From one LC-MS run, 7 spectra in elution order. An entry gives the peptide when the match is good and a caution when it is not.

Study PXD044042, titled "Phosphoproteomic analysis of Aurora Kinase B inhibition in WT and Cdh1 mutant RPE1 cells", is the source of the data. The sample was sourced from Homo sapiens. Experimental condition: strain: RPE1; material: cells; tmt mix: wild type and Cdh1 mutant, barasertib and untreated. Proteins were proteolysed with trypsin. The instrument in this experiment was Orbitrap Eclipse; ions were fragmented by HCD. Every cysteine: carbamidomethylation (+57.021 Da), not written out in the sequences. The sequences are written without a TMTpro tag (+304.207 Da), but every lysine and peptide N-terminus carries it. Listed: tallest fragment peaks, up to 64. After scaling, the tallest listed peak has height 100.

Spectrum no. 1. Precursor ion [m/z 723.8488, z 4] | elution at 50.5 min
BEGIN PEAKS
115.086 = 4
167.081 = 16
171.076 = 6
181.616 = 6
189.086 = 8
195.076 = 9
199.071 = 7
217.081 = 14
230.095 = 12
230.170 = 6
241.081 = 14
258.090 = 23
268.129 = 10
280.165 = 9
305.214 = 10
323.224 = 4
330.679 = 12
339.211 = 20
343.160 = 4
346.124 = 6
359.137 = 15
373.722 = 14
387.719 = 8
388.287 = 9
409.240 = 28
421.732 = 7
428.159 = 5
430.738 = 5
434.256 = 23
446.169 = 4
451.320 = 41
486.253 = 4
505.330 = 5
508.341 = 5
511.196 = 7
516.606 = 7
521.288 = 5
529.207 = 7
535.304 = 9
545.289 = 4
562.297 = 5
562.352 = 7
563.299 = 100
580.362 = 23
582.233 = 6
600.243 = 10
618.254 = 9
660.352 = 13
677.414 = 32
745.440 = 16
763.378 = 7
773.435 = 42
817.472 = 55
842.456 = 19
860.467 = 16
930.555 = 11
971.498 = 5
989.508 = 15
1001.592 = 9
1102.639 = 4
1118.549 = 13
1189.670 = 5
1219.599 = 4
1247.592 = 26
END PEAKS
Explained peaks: 451.320 is y1 +K, 580.362 is y2 +E, 677.414 is y3 +P, 339.211 is y3^2+, 434.256 is b1 +E, 563.299 is b2 +E, 660.352 is b3 +P, 773.435 is b4 +L, 860.467 is b5 +S, 989.508 is b6 +E, 1118.549 is b7 +E, 1247.592 is b8 +E, 562.352 is y2-H2O, 373.722 is y4-H3PO4^2+, 817.472 is y5-H3PO4, 409.240 is y5-H3PO4^2+, 930.555 is y6-H3PO4, 1001.592 is y7-H3PO4, 1102.639 is y8-H3PO4, 1189.670 is y9-H3PO4, 545.289 is b2-H2O, 842.456 is b5-H2O, 971.498 is b6-H2O, 535.304 is a2, 745.440 is a4, 1219.599 is a8, 171.076 is internal TS-H2O, 189.086 is internal TS, 199.071 is internal SE-H2O, 217.081 is internal SE, 230.095 is internal PC-CO, 258.090 is internal PC, 346.124 is internal SEE, 359.137 is internal PCT, 446.169 is internal PCTS, 618.254 is internal PCTSTA, 305.214 is tag ion
First choice: EEPLSEEEPCTSTAIAS[Phospho]PEK (99%)
Elemental formula: C107[13C]14H197N24[15N]4O48PS; Calculated monoisotopic mass: 2891.3644 Da; Bond coverage: 11 of 19

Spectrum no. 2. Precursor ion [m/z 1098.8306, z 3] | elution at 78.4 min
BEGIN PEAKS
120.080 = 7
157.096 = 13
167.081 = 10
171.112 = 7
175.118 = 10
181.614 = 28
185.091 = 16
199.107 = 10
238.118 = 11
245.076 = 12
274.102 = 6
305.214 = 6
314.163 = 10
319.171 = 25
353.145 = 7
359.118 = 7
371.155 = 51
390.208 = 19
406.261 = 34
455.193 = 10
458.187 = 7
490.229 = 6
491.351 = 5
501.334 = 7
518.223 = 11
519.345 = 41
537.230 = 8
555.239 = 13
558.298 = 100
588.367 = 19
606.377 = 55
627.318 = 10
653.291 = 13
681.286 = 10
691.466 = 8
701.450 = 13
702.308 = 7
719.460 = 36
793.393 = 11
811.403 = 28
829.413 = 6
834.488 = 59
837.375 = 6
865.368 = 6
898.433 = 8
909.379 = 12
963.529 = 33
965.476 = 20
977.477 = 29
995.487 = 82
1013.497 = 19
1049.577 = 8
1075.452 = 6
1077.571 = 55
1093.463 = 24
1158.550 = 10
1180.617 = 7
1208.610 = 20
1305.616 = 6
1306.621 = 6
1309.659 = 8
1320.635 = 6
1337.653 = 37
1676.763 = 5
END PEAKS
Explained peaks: 175.118 is y1 +R, 319.171 is y3 +GS, 390.208 is y4 +A, 558.298 is y6 +PA, 909.379 is y9 +PSS[Phospho], 455.193 is y9^2+, 1093.463 is y11 +PS, 406.261 is b1 +T, 519.345 is b2 +I, 606.377 is b3 +S, 719.460 is b4 +I, 834.488 is b5 +D, 963.529 is b6 +E, 1077.571 is b7 +N, 1208.610 is b8 +M, 1337.653 is b9 +E, 627.318 is y7-H3PO4, 314.163 is y7-H3PO4^2+, 811.403 is y9-H3PO4, 898.433 is y10-H3PO4, 995.487 is y11-H3PO4, 1075.452 is y11-H2O, 1158.550 is y12-H3PO4, 1305.616 is y13-H3PO4, 501.334 is b2-H2O, 588.367 is b3-H2O, 701.450 is b4-H2O, 1320.635 is b9-NH3, 491.351 is a2, 691.466 is a4, 1049.577 is a7, 1180.617 is a8, 1309.659 is a9, 157.096 is internal PS-CO, 167.081 is internal PS-H2O, 171.112 is internal PT-CO, 185.091 is internal PS, 199.107 is internal PT, 245.076 is internal DE, 274.102 is internal TGD, 359.118 is internal DEN, 371.155 is internal PTGD, 518.223 is internal PTGDF, 555.239 is internal PSPTGD, 681.286 is internal PTGDFY, 120.080 is imm F, 305.214 is tag ion, 1306.621 is y13-H3PO4 iso1
First choice: TISIDENMEPSPTGDFYPSPSS[Phospho]PAAGSR (98%)
Elemental formula: C132[13C]7H214N33[15N]2O53PS; Calculated monoisotopic mass: 3293.4760 Da; Bond coverage: 15 of 27

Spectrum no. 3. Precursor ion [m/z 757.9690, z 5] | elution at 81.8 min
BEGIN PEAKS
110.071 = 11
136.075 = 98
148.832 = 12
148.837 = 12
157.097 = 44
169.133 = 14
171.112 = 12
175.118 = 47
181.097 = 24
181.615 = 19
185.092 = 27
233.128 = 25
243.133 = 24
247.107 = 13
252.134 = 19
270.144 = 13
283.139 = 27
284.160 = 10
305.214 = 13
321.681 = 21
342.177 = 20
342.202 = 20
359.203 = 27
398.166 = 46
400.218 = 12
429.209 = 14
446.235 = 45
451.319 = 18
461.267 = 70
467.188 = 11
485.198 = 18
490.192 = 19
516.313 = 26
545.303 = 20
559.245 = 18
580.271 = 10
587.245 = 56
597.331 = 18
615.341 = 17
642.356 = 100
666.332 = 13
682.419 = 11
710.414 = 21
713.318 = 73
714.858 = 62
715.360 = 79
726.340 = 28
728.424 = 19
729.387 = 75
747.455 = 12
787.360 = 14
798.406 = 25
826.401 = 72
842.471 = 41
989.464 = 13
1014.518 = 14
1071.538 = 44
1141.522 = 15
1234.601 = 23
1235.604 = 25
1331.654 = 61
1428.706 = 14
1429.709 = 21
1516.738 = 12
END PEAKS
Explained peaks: 175.118 is y1 +R, 359.203 is y3 +PS, 446.235 is y4 +S, 545.303 is y5 +V, 642.356 is y6 +P, 321.681 is y6^2+, 729.387 is y7 +S, 842.471 is y8 +I, 1014.518 is y10 +GD, 1071.538 is y11 +G, 1234.601 is y12 +Y, 1331.654 is y13 +P, 666.332 is y13^2+, 1428.706 is y14 +P, 714.858 is y14^2+, 559.245 is b2 +SS[Phospho], 713.318 is b4 +PG, 826.401 is b5 +L, 989.464 is b6 +Y, 342.177 is y3-NH3, 429.209 is y4-NH3, 461.267 is b2-H3PO4, 615.341 is b4-H3PO4, 728.424 is b5-H3PO4, 798.406 is a5, 157.097 is internal SP-CO, 171.112 is internal GL, 185.092 is internal SP, 252.134 is internal PTA-H2O, 270.144 is internal PTA, 283.139 is internal PGQ, 284.160 is internal VSP, 398.166 is internal PGQD, 485.198 is internal PGQDS, 490.192 is internal PYGGD, 587.245 is internal PPYGGD, 136.075 is imm Y, 305.214 is tag ion, 715.360 is y14^2+ iso1, 1235.604 is y12 iso1, 1429.709 is y14 iso1
First choice: SS[Phospho]PGLYTSPGQDSLQPTAVSPPYGGDISPVSPSR (70%) / S[Phospho]SPGLYTSPGQDSLQPTAVSPPYGGDISPVSPSR (20%)

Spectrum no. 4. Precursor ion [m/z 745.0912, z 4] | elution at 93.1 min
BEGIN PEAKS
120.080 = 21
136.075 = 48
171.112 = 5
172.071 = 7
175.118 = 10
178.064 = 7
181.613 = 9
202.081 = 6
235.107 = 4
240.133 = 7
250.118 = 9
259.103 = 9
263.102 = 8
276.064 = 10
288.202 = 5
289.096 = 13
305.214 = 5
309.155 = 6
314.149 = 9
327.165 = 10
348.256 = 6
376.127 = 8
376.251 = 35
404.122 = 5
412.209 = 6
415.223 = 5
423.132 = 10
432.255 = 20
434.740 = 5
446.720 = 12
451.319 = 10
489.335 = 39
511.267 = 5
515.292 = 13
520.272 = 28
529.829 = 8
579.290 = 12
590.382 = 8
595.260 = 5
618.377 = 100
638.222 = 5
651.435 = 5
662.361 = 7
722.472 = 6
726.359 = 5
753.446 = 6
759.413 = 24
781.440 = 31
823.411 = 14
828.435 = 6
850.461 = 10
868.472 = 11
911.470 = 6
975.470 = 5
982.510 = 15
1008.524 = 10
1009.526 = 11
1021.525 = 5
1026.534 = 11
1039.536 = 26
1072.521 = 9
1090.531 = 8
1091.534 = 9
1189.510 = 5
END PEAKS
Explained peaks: 175.118 is y1 +R, 288.202 is y2 +L, 432.255 is y4 +GS, 579.290 is y5 +M[Oxidation], 726.359 is y6 +F, 823.411 is y7 +P, 412.209 is y7^2+, 376.251 is b1 +A, 489.335 is b2 +L, 618.377 is b3 +E, 781.440 is b4 +Y, 868.472 is b5 +S, 982.510 is b6 +N, 1039.536 is b7 +G, 515.292 is y5-CH4SO, 662.361 is y6-CH4SO, 759.413 is y7-CH4SO, 446.720 is y8-H3PO4^2+, 1090.531 is y10-H3PO4, 850.461 is b5-H2O, 1021.525 is b7-H2O, 348.256 is a1, 590.382 is a3, 753.446 is a4, 171.112 is internal GI, 172.071 is internal NG, 202.081 is internal SN, 235.107 is internal FD-CO, 259.103 is internal SNG, 263.102 is internal FD, 276.064 is internal DC, 289.096 is internal CQ, 376.127 is internal CQS, 404.122 is internal DCQ, 423.132 is internal FDC, 120.080 is imm F, 136.075 is imm Y, 305.214 is tag ion, 1091.534 is y10-H3PO4 iso1
First choice: ALEYSNGIFDCQSPTS[Phospho]PFM[Oxidation]GSLR (90%)
Elemental formula: C120[13C]7H195N30[15N]2O44PS2; Calculated monoisotopic mass: 2976.3360 Da; Bond coverage: 13 of 22

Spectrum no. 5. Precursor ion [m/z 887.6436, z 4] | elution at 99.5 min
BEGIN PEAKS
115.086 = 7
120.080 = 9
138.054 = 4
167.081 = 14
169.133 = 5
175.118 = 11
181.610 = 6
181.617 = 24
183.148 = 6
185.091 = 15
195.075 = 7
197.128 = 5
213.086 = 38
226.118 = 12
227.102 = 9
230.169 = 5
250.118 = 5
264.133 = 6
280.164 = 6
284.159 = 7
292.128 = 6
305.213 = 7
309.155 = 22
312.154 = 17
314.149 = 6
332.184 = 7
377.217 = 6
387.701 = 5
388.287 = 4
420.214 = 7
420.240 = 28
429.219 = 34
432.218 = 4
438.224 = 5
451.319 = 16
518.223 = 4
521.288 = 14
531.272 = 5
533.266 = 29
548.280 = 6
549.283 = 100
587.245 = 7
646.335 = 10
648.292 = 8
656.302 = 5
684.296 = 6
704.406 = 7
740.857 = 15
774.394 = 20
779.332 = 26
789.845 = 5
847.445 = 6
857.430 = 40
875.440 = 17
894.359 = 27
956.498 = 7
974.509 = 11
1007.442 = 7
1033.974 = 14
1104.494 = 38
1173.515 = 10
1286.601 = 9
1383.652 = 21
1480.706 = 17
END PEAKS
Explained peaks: 175.118 is y1 +R, 432.218 is y3 +QE, 533.266 is y4 +T, 648.292 is y5 +D, 779.332 is y6 +M, 894.359 is y7 +D, 1007.442 is y8 +I, 1104.494 is y9 +P, 789.845 is y13^2+, 420.240 is b1 +D, 549.283 is b2 +E, 646.335 is b3 +P, 774.394 is b4 +Q, 875.440 is b5 +T, 974.509 is b6 +V, 1173.515 is y10-H3PO4, 1286.601 is y11-H3PO4, 1383.652 is y12-H3PO4, 1480.706 is y13-H3PO4, 740.857 is y13-H3PO4^2+, 531.272 is b2-H2O, 857.430 is b5-H2O, 956.498 is b6-H2O, 521.288 is a2, 847.445 is a5, 167.081 is internal PS-H2O, 169.133 is internal VP-CO, 185.091 is internal PS, 197.128 is internal VP, 213.086 is internal PD, 226.118 is internal PQ, 227.102 is internal EP, 284.159 is internal VPS, 292.128 is internal SFG, 312.154 is internal VPD, 518.223 is internal PSFGE, 120.080 is imm F, 305.213 is tag ion
First choice: DEPQTVPDVPSFGES[Phospho]PPLS[Phospho]PIDMDTQER (75%) / DEPQTVPDVPS[Phospho]FGESPPLS[Phospho]PIDMDTQER (25%)

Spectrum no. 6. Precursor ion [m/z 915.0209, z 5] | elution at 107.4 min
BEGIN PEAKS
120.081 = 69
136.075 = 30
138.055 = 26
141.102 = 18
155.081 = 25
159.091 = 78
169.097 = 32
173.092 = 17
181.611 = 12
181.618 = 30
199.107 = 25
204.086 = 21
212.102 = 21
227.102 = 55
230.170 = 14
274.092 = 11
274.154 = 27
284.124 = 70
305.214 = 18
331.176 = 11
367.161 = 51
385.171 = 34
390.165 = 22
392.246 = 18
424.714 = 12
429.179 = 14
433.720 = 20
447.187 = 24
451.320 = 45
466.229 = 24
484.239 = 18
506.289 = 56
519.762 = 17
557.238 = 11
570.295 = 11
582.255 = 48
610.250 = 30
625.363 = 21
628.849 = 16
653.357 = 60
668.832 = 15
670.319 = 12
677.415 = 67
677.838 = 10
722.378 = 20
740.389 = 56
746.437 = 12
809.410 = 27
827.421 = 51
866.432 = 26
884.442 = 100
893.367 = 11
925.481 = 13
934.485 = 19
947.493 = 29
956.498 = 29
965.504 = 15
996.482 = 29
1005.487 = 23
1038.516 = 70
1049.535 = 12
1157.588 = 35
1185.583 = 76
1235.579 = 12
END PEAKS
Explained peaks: 451.320 is y1 +K, 677.415 is y3 +PE, 392.246 is b1 +S, 506.289 is b2 +N, 653.357 is b3 +F, 740.389 is b4 +S, 827.421 is b5 +S, 884.442 is b6 +G, 1038.516 is b8 +PG, 1185.583 is b9 +F, 746.437 is y4-H3PO4, 677.838 is y9-H3PO4^2+, 1005.487 is y15-H3PO4^2+, 722.378 is b4-H2O, 809.410 is b5-H2O, 866.432 is b6-H2O, 625.363 is a3, 1157.588 is a9, 141.102 is internal PA-CO, 155.081 is internal GP, 169.097 is internal PA, 199.107 is internal PT, 212.102 is internal GPG, 227.102 is internal PE, 284.124 is internal PAD, 385.171 is internal PADT, 390.165 is internal PEY, 429.179 is internal PAME, 447.187 is internal PEYG, 484.239 is internal PADTV, 557.238 is internal PAMEQ, 610.250 is internal PEYGY, 670.319 is internal PADTVW, 120.081 is imm F, 136.075 is imm Y, 159.091 is imm W, 305.214 is tag ion
First choice: SNFSSGPGFPEYGYPADTVWPAMEQVS[Phospho]SRPTS[Phospho]PEK (35%) / SNFSSGPGFPEYGYPADTVWPAMEQVSSRPT[Phospho]S[Phospho]PEK (25%) / SNFSSGPGFPEYGYPADTVWPAMEQVSS[Phospho]RPTS[Phospho]PEK (20%)

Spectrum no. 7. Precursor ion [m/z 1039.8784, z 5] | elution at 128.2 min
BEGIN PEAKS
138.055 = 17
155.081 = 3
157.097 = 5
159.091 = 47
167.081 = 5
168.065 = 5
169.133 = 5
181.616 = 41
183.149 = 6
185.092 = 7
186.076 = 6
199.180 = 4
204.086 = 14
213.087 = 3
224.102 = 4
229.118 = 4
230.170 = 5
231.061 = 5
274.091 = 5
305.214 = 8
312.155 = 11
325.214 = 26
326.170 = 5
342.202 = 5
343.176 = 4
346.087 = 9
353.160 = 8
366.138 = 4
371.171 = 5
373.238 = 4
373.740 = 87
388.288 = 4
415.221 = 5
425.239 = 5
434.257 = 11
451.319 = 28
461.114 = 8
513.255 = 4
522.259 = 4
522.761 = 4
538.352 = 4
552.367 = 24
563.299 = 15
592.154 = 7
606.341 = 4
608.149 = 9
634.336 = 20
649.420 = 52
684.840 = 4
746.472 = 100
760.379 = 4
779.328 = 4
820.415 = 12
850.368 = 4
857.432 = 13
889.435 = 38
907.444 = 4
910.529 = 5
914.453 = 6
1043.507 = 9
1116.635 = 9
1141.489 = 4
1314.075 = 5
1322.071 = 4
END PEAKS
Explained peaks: 451.319 is y1 +K, 552.367 is y2 +T, 649.420 is y3 +P, 325.214 is y3^2+, 746.472 is y4 +P, 373.740 is y4^2+, 1116.635 is y7 +PSW, 434.257 is b1 +E, 563.299 is b2 +E, 634.336 is b3 +A, 820.415 is b4 +W, 1141.489 is b7 +S[Phospho]PG, 889.435 is b5-H3PO4, 1043.507 is b7-H3PO4, 606.341 is a3, 155.081 is internal PG, 157.097 is internal PS-CO, 167.081 is internal PS-H2O, 185.092 is internal PS, 229.118 is internal LD, 231.061 is internal DD, 312.155 is internal PVD, 326.170 is internal PLD, 342.202 is internal DIL, 346.087 is internal DDD, 353.160 is internal PSW-H2O, 371.171 is internal PSW, 425.239 is internal PVDI, 461.114 is internal DDDD, 159.091 is imm W, 305.214 is tag ion
First choice: EEAWS[Phospho]PGPLDSEDQQMASHENPVDILIM[Oxidation]DDDDVPSWPPTK (90%)
Elemental formula: C210[13C]14H339N50[15N]4O81PS2; Calculated monoisotopic mass: 5194.3598 Da; Bond coverage: 10 of 39